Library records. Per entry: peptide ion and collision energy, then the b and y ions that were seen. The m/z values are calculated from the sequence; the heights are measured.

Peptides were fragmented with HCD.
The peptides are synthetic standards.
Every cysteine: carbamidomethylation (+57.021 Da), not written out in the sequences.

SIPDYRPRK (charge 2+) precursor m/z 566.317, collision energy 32
BEGIN PEAKS
#1 [147.113, 0.033] (y1)
#2 [201.123, 0.093] (b2)
#3 [278.688, 0.005] (y4(2+))
#4 [360.219, 1.000] (y5(2+))
#5 [400.267, 0.056] (y3)
#6 [466.259, 0.578] (y7(2+))
#7 [493.264, 0.045] (b8(2+))
#8 [522.801, 0.024] (y8(2+))
#9 [556.368, 0.006] (y4)
#10 [719.431, 0.034] (y5)
#11 [732.367, 0.022] (b6)
#12 [829.420, 0.005] (b7)
#13 [834.458, 0.012] (y6)
#14 [931.511, 0.137] (y7)
#15 [985.521, 0.004] (b8)
END PEAKS

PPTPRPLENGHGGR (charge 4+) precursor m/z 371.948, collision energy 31
BEGIN PEAKS
#1 [175.119, 0.256] (y1)
#2 [213.614, 0.138] (y4(2+))
#3 [232.140, 0.043] (y2)
#4 [242.125, 0.036] (y5(2+))
#5 [289.162, 0.329] (y3)
#6 [397.211, 0.058] (y11(3+))
#7 [426.221, 0.056] (y4)
#8 [430.894, 0.102] (y12(3+))
#9 [463.244, 0.052] (y13(3+))
#10 [468.736, 0.048] (y9(2+))
#11 [483.242, 0.048] (y5)
#12 [530.283, 0.033] (b10(2+))
#13 [595.313, 1.000] (y11(2+))
#14 [597.285, 0.063] (y6)
#15 [645.837, 0.370] (y12(2+))
#16 [936.465, 0.203] (y9)
END PEAKS

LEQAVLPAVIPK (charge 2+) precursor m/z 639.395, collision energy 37
BEGIN PEAKS
#1 [147.113, 0.439] (y1)
#2 [243.134, 0.467] (b2)
#3 [244.166, 1.000] (y2)
#4 [312.708, 0.121] (y6(2+))
#5 [357.250, 0.206] (y3)
#6 [371.193, 0.340] (b3)
#7 [442.230, 0.193] (b4)
#8 [541.298, 0.064] (b5)
#9 [624.408, 0.613] (y6)
#10 [737.492, 0.269] (y7)
#11 [836.560, 0.138] (y8)
#12 [907.598, 0.100] (y9)
END PEAKS

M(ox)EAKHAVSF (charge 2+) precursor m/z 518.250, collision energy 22
BEGIN PEAKS
#1 [166.086, 0.126] (y1)
#2 [253.118, 0.962] (y2)
#3 [277.085, 0.125] (b2)
#4 [307.142, 0.014] (b5(2+))
#5 [342.660, 0.114] (b6(2+))
#6 [348.122, 0.059] (b3)
#7 [352.187, 0.082] (y3)
#8 [392.195, 0.874] (b7(2+))
#9 [423.224, 0.032] (y4)
#10 [435.711, 1.000] (b8(2+))
#11 [560.283, 0.054] (y5)
#12 [613.276, 0.037] (b5)
#13 [684.313, 0.184] (b6)
#14 [688.378, 0.081] (y6)
#15 [759.415, 0.193] (y7)
#16 [783.382, 0.923] (b7)
#17 [870.414, 0.033] (b8)
#18 [888.457, 0.038] (y8)
END PEAKS

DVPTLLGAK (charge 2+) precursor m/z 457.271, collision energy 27
BEGIN PEAKS
#1 [147.113, 0.012] (y1)
#2 [215.103, 0.088] (b2)
#3 [218.150, 0.003] (y2)
#4 [275.171, 0.025] (y3)
#5 [312.155, 0.001] (b3)
#6 [350.224, 1.000] (y7(2+))
#7 [388.255, 0.030] (y4)
#8 [399.758, 0.002] (y8(2+))
#9 [501.340, 0.064] (y5)
#10 [602.387, 0.099] (y6)
#11 [699.440, 0.481] (y7)
END PEAKS

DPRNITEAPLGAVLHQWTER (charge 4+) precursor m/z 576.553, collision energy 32
BEGIN PEAKS
#1 [175.119, 0.127] (y1)
#2 [213.087, 0.035] (b2)
#3 [349.185, 0.120] (b6(2+))
#4 [405.209, 0.090] (y3)
#5 [413.706, 0.097] (b7(2+))
#6 [428.707, 0.155] (y6(2+))
#7 [449.225, 0.167] (b8(2+))
#8 [469.589, 0.623] (y12(3+))
#9 [483.231, 0.098] (b4)
#10 [485.249, 0.081] (y7(2+))
#11 [497.751, 0.060] (b9(2+))
#12 [534.783, 0.060] (y8(2+))
#13 [570.301, 0.073] (y9(2+))
#14 [591.289, 0.195] (y4)
#15 [596.315, 0.080] (b5)
#16 [598.812, 0.766] (y10(2+))
#17 [655.354, 0.480] (y11(2+))
#18 [667.350, 0.114] (b18(3+))
#19 [697.363, 0.092] (b6)
#20 [703.881, 1.000] (y12(2+))
#21 [719.347, 0.236] (y5)
#22 [739.399, 0.174] (y13(2+))
#23 [803.920, 0.096] (y14(2+))
#24 [826.405, 0.254] (b7)
#25 [856.406, 0.371] (y6)
#26 [897.442, 0.181] (b8)
#27 [969.490, 0.268] (y7)
#28 [1068.558, 0.104] (y8)
#29 [1196.617, 0.116] (y10)
#30 [1309.701, 0.057] (y11)
END PEAKS

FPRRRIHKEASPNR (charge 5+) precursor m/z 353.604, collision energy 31
BEGIN PEAKS
#1 [175.119, 0.399] (y1)
#2 [193.611, 0.255] (y3(2+))
#3 [289.162, 0.633] (y2)
#4 [321.863, 0.063] (b7(3+))
#5 [357.220, 0.027] (b5(2+))
#6 [364.561, 0.127] (b8(3+))
#7 [386.215, 1.000] (y3)
#8 [407.576, 0.122] (b9(3+))
#9 [413.762, 0.031] (b6(2+))
#10 [431.255, 0.243] (b10(3+))
#11 [455.260, 0.033] (y11(3+))
#12 [460.265, 0.318] (b11(3+))
#13 [473.247, 0.040] (y4)
#14 [482.291, 0.174] (b7(2+))
#15 [546.339, 0.027] (b8(2+))
#16 [610.860, 0.047] (b9(2+))
END PEAKS

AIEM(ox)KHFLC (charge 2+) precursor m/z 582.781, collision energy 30
BEGIN PEAKS
#1 [179.048, 1.000] (y1)
#2 [185.128, 0.466] (b2)
#3 [292.133, 0.315] (y2)
#4 [314.171, 0.123] (b3)
#5 [426.199, 0.069] (y6(2+))
#6 [437.218, 0.134] (b7(2+))
#7 [439.201, 0.064] (y3)
#8 [461.206, 0.076] (b4)
#9 [490.720, 0.211] (y7(2+))
#10 [493.760, 0.087] (b8(2+))
#11 [547.262, 0.149] (y8(2+))
#12 [576.260, 0.169] (y4)
#13 [704.355, 0.206] (y5)
#14 [726.360, 0.104] (b6)
#15 [851.390, 0.168] (y6)
#16 [873.429, 0.179] (b7)
#17 [980.433, 0.435] (y7)
#18 [986.513, 0.093] (b8)
END PEAKS

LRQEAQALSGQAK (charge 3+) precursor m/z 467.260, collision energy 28
BEGIN PEAKS
#1 [147.113, 0.039] (y1)
#2 [218.150, 0.068] (y2)
#3 [245.635, 0.025] (y5(2+))
#4 [264.150, 0.051] (b4(2+))
#5 [270.192, 0.036] (b2)
#6 [299.669, 0.166] (b5(2+))
#7 [302.177, 0.071] (y6(2+))
#8 [346.208, 0.017] (y3)
#9 [363.698, 0.186] (b6(2+))
#10 [398.251, 0.031] (b3)
#11 [399.217, 0.161] (b7(2+))
#12 [401.725, 0.007] (y8(2+))
#13 [403.230, 0.231] (y4)
#14 [455.759, 0.012] (b8(2+))
#15 [490.262, 1.000] (y5)
#16 [499.275, 0.027] (b9(2+))
#17 [527.294, 0.232] (b4)
#18 [598.331, 0.377] (b5)
#19 [603.346, 0.505] (y6)
#20 [674.383, 0.479] (y7)
#21 [726.389, 0.260] (b6)
#22 [797.426, 0.381] (b7)
#23 [802.442, 0.054] (y8)
#24 [910.510, 0.017] (b8)
END PEAKS

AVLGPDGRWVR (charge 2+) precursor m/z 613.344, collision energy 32
BEGIN PEAKS
#1 [171.113, 0.462] (b2)
#2 [175.119, 0.857] (y1)
#3 [284.197, 0.091] (b3)
#4 [337.198, 1.000] (y5(2+))
#5 [341.218, 0.090] (b4)
#6 [443.238, 0.151] (y7(2+))
#7 [460.267, 0.114] (y3)
#8 [471.749, 0.209] (y8(2+))
#9 [528.291, 0.449] (y9(2+))
#10 [553.298, 0.058] (b6)
#11 [577.825, 0.085] (y10(2+))
#12 [673.389, 0.231] (y5)
#13 [766.421, 0.052] (b8)
#14 [885.469, 0.056] (y7)
#15 [942.490, 0.106] (y8)
#16 [1051.568, 0.313] (b10)
#17 [1055.574, 0.060] (y9)
END PEAKS